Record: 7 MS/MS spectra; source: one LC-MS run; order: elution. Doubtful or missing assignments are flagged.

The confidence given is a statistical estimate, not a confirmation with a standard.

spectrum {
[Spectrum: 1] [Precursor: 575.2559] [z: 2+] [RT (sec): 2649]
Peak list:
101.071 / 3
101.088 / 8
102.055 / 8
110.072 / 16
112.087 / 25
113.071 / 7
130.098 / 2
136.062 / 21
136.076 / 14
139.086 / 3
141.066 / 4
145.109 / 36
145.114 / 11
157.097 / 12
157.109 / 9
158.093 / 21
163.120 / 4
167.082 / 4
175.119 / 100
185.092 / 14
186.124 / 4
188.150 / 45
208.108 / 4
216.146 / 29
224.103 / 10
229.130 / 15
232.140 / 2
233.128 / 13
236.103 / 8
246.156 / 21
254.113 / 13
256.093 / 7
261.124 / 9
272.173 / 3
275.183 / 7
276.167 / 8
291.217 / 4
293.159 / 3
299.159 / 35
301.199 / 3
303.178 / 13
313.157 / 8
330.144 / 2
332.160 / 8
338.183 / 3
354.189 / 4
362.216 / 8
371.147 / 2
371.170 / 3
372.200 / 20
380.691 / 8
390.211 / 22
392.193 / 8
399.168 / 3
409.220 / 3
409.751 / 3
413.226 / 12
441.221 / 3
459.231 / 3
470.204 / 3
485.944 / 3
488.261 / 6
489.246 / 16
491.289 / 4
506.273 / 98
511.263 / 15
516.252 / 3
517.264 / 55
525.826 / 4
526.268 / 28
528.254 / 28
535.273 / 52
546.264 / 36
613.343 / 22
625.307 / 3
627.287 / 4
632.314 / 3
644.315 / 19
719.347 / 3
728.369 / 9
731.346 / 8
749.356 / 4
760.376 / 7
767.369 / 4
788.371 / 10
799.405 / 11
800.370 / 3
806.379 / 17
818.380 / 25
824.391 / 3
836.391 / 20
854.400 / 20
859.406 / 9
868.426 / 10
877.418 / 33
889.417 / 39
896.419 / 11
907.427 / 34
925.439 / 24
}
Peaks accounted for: {"112.087": "Imm-R-NH3", "136.076": "Imm-Y", "145.109": "tag ion", "157.109": "y1-H2O", "158.093": "y1-NH3", "175.119": "y1", "188.150": "a1", "216.146": "b1", "229.130": "y2-NH3", "233.128": "PY-CO internal", "246.156": "y2", "261.124": "PY internal", "275.183": "a2", "303.178": "b2", "332.160": "PYA internal", "362.216": "a3", "372.200": "b3-H2O", "390.211": "b3", "392.193": "y3-NH3", "409.220": "y3", "459.231": "b4-H2O", "488.261": "y4-H2O", "489.246": "y4-NH3", "506.273": "y4", "526.268": "prec-H3PO4++", "546.264": "b5-H3PO4", "749.356": "y7-H3PO4", "806.379": "b7-H3PO4", "836.391": "y8-H3PO4", "877.418": "b8-H3PO4"}
Ranked matches:
* [iTRAQ4plex]-ASSSS[Phospho]PYAR 85%
* [iTRAQ4plex]-ASSS[Phospho]SPYAR 10%
Too few site-determining ions to place the modification firmly.
Cleavages seen: 7 of 8

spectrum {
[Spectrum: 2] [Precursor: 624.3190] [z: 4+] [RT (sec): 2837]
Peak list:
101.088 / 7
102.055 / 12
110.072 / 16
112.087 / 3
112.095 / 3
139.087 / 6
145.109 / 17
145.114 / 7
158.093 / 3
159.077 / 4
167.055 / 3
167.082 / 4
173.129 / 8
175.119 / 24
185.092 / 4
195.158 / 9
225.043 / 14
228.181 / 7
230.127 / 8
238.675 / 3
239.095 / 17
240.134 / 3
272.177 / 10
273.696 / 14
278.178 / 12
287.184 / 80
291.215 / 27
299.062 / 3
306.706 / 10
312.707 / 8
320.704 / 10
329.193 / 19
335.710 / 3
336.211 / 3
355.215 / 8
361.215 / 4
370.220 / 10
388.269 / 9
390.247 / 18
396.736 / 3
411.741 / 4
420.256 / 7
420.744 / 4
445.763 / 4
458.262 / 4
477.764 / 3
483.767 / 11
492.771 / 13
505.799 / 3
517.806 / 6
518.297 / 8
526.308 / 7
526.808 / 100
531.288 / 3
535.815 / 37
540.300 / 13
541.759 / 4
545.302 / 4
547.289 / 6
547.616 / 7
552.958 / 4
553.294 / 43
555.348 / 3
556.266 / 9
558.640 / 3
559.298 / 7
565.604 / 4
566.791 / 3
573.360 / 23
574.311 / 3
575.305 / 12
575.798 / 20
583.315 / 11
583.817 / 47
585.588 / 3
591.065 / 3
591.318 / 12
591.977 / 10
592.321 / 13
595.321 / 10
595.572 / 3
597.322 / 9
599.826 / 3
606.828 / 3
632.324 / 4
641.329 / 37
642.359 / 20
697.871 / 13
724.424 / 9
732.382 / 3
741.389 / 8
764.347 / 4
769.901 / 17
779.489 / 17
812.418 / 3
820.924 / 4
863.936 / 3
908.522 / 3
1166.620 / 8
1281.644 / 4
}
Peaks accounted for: {"102.055": "Imm-E", "145.109": "tag ion", "287.184": "b3-H3PO4++", "291.215": "y1", "335.710": "b4-H3PO4++", "390.247": "y4++", "420.256": "y2", "445.763": "y5-H2O++", "458.262": "b7-H3PO4++", "531.288": "y7-H2O++", "540.300": "y7++", "541.759": "b8-H2O++", "547.289": "y13+++", "573.360": "b3-H3PO4", "575.305": "y8-NH3++", "583.817": "y8++", "599.826": "prec-H3PO4++++", "632.324": "y9-H2O++", "641.329": "y9++", "697.871": "y10++", "732.382": "y11-H2O++", "741.389": "y11++", "769.901": "y12++", "779.489": "y4", "863.936": "y14++", "908.522": "y5", "1166.620": "y8", "1281.644": "y9"}
Ranked matches:
* [iTRAQ4plex]-K[iTRAQ4plex]SS[Phospho]PSTGSLDSGNESK[iTRAQ4plex]EK[iTRAQ4plex] 90%
* [iTRAQ4plex]-K[iTRAQ4plex]S[Phospho]SPSTGSLDSGNESK[iTRAQ4plex]EK[iTRAQ4plex] 10%
Too few site-determining ions to place the modification firmly.
Cleavages seen: 12 of 17 | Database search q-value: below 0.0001

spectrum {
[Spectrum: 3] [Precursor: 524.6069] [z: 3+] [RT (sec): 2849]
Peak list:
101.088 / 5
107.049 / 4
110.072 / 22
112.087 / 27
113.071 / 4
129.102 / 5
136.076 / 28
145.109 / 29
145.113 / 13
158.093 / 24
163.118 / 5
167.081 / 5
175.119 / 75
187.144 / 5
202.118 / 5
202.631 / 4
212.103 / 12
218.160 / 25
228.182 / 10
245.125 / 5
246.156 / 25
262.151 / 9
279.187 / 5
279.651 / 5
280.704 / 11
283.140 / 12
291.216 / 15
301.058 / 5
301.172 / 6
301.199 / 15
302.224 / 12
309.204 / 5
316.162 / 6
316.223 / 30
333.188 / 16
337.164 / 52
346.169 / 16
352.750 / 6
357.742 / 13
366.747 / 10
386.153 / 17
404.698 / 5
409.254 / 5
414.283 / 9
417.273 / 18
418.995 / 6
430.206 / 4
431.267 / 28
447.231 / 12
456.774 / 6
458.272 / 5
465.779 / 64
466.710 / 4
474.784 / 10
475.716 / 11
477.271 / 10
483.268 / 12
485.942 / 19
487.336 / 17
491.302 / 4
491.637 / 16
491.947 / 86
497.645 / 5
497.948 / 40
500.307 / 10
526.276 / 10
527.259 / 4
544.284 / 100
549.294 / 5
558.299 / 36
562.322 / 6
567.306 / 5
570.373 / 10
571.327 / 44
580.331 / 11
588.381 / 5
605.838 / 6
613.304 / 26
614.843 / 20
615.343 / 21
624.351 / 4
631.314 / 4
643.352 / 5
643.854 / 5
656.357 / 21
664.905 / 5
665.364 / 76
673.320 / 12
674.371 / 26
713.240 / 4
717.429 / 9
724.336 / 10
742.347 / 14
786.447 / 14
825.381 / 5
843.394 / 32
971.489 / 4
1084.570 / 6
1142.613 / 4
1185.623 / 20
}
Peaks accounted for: {"112.087": "Imm-R-NH3", "145.109": "tag ion", "158.093": "y1-NH3", "175.119": "y1", "212.103": "PN internal", "218.160": "a1", "245.125": "y2-NH3", "246.156": "b1", "262.151": "y2", "283.140": "PNA internal", "316.162": "y3-NH3", "316.223": "b3++", "333.188": "y3", "357.742": "b4-H2O++", "366.747": "b4++", "430.206": "y4-NH3", "431.267": "b5++", "447.231": "y4", "465.779": "b6-H3PO4++", "487.336": "LK[iTRAQ4plex]T internal", "491.947": "prec-H3PO4+++", "526.276": "y5-H2O", "527.259": "y5-NH3", "544.284": "y5", "558.299": "y9-H3PO4++", "571.327": "b8-H3PO4++", "613.304": "y6-H3PO4", "614.843": "y10-H3PO4++", "615.343": "y10-H3PO4++ isotope", "742.347": "y7-H3PO4", "843.394": "y8-H3PO4"}
Ranked matches:
* [iTRAQ4plex]-TLK[iTRAQ4plex]TES[Phospho]PNASR 99%
Cleavages seen: 9 of 10

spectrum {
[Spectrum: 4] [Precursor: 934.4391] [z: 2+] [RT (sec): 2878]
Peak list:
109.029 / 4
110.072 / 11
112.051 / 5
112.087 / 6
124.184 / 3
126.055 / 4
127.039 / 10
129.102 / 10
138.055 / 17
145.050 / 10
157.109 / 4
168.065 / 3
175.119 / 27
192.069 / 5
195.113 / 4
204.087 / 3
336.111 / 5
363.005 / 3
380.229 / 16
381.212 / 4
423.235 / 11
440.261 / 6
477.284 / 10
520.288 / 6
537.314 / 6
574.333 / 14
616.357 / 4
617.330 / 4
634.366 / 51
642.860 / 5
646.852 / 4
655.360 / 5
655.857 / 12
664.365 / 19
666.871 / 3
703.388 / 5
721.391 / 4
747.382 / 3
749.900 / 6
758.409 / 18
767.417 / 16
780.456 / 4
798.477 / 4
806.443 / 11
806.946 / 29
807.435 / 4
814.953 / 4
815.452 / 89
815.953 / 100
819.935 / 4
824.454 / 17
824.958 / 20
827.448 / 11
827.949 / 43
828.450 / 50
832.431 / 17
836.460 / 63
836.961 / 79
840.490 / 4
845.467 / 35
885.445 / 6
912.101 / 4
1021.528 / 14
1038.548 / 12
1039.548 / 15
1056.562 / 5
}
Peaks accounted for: {"112.087": "Imm-R-NH3", "157.109": "y1-H2O", "175.119": "y1", "423.235": "y4-NH3", "440.261": "y4", "520.288": "y5-NH3", "537.314": "y5", "617.330": "y6-NH3", "634.366": "y6", "703.388": "y7-H3PO4", "832.431": "y8-H3PO4", "840.490": "b6-H3PO4", "885.445": "prec-H3PO4++"}
Ranked matches:
* [iTRAQ4plex]-S[Phospho]NSLRRES[Phospho]PPPPAR 70%
* [iTRAQ4plex]-SNS[Phospho]LRRES[Phospho]PPPPAR 15%
Too few site-determining ions to place the modification firmly.

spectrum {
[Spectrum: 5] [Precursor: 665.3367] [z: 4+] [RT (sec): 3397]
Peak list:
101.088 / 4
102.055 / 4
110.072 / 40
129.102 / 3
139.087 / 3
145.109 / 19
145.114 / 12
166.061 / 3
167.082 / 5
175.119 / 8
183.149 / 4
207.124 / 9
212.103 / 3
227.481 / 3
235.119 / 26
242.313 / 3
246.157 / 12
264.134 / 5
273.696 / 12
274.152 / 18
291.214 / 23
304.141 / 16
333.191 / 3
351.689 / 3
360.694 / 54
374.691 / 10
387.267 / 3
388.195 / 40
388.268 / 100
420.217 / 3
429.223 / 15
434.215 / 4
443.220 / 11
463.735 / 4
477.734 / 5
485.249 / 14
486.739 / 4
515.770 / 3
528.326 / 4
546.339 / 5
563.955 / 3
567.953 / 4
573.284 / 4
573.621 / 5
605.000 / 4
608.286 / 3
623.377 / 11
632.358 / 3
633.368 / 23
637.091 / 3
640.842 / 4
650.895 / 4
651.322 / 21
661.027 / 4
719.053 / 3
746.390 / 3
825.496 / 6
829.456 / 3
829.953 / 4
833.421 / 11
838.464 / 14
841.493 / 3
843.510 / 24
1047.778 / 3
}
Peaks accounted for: {"102.055": "Imm-E", "110.072": "Imm-H", "145.109": "tag ion", "207.124": "PH-CO internal", "212.103": "NP internal", "235.119": "PH internal", "246.157": "a1", "274.152": "b1", "291.214": "y1", "388.195": "b2", "388.268": "y2", "443.220": "b7-H3PO4++", "485.249": "b3", "486.739": "b8-H3PO4++", "528.326": "y4-H2O", "546.339": "y4", "605.000": "y15+++", "633.368": "y5", "640.842": "prec-H3PO4++++", "650.895": "y10++", "651.322": "b5-H3PO4", "825.496": "y7-H2O", "829.456": "y14-H2O++", "829.953": "y14-NH3++", "838.464": "y14++", "843.510": "y7"}
Ranked matches:
* [iTRAQ4plex]-ENPPS[Phospho]PHSNSSGK[iTRAQ4plex]QPLSGTPK[iTRAQ4plex] 99%
Cleavages seen: 11 of 20 | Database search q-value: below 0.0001

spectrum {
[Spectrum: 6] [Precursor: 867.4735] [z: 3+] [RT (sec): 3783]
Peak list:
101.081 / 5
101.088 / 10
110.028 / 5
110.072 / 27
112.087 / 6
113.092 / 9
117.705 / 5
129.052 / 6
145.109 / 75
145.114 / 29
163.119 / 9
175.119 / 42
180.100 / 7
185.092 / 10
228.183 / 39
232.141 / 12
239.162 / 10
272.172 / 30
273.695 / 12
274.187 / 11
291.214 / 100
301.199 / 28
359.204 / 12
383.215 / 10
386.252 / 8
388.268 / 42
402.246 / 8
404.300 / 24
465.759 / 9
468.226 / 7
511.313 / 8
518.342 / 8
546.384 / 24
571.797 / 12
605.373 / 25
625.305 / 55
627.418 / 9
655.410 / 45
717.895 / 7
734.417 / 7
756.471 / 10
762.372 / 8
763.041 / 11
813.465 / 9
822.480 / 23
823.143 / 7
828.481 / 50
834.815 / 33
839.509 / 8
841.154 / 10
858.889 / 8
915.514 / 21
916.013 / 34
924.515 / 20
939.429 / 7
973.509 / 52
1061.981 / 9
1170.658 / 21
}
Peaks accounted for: {"110.072": "Imm-H", "145.109": "tag ion", "274.187": "y1-NH3", "291.214": "y1", "359.204": "y5-NH3++", "383.215": "b2", "404.300": "y2", "518.342": "y3", "605.373": "y4", "627.418": "a3", "655.410": "b3", "734.417": "y5", "756.471": "b10++", "822.480": "b5-NH3", "834.815": "prec-H3PO4+++", "839.509": "b5", "924.515": "y15-H3PO4++", "973.509": "y15++"}
Ranked matches:
* [iTRAQ4plex]-THK[iTRAQ4plex]PSVLSTK[iTRAQ4plex]SS[Phospho]TESNLK[iTRAQ4plex] 35%
* [iTRAQ4plex]-THK[iTRAQ4plex]PSVLSTK[iTRAQ4plex]S[Phospho]STESNLK[iTRAQ4plex] 30%
* [iTRAQ4plex]-THK[iTRAQ4plex]PSVLSTK[iTRAQ4plex]SST[Phospho]ESNLK[iTRAQ4plex] 20%
* [iTRAQ4plex]-THK[iTRAQ4plex]PSVLS[Phospho]TK[iTRAQ4plex]SSTESNLK[iTRAQ4plex] 5%
Too few site-determining ions to place the modification firmly.

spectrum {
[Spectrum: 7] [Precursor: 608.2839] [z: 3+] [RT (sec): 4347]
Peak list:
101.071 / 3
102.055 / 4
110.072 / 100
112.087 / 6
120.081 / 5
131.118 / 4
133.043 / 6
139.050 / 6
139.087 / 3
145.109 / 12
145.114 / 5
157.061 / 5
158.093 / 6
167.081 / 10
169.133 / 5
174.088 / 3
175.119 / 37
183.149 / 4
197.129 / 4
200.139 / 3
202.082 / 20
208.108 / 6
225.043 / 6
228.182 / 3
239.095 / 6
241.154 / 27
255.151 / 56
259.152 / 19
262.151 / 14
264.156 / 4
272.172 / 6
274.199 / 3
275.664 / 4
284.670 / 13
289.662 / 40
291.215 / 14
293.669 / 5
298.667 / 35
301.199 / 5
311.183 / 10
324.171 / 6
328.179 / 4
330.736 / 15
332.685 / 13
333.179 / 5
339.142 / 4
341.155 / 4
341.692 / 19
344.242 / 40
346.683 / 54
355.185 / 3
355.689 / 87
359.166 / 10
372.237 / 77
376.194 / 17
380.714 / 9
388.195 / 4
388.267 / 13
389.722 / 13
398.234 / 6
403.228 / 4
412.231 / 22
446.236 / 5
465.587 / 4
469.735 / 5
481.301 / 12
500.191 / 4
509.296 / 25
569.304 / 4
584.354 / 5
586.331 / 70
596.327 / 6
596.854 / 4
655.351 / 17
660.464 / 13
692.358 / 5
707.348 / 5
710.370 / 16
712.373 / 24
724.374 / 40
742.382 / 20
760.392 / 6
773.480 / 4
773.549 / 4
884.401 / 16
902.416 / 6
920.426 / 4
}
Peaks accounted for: {"110.072": "Imm-H", "112.087": "Imm-R-NH3", "133.043": "Imm-C(cam)", "145.109": "tag ion", "158.093": "y1-NH3", "174.088": "SN-CO internal", "175.119": "y1", "202.082": "SN internal", "255.151": "b4++", "259.152": "b2", "262.151": "y2", "289.662": "b5-H2O++", "293.669": "y5++", "298.667": "b5++", "328.179": "y6-H3PO4++", "339.142": "HSN internal", "344.242": "a3", "346.683": "b6-H2O++", "355.689": "b6++", "359.166": "y3-NH3", "372.237": "b3", "376.194": "y3", "403.228": "b7-H2O++", "412.231": "b7++", "481.301": "a4", "509.296": "b4", "569.304": "y5-NH3", "586.331": "y5", "596.327": "b5", "655.351": "y6-H3PO4", "692.358": "b6-H2O", "710.370": "b6", "742.382": "y7-H3PO4", "902.416": "y8-H3PO4"}
Ranked matches:
* [iTRAQ4plex]-GGIHSNLC[Carbamidomethyl]SS[Phospho]PLNSR 98%
Cleavages seen: 10 of 14

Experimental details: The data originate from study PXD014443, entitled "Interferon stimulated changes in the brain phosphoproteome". Sample origin: Mus musculus. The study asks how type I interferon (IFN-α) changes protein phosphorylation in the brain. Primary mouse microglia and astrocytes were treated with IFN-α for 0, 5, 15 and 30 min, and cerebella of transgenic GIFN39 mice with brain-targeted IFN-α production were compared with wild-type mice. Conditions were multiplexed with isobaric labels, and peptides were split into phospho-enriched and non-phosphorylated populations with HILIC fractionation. Recorded for this sample: material: primary astrocytes; extract: singly phosphorylated peptides; fraction: 2. Protein digestion was performed with trypsin. Acquired on Q Exactive.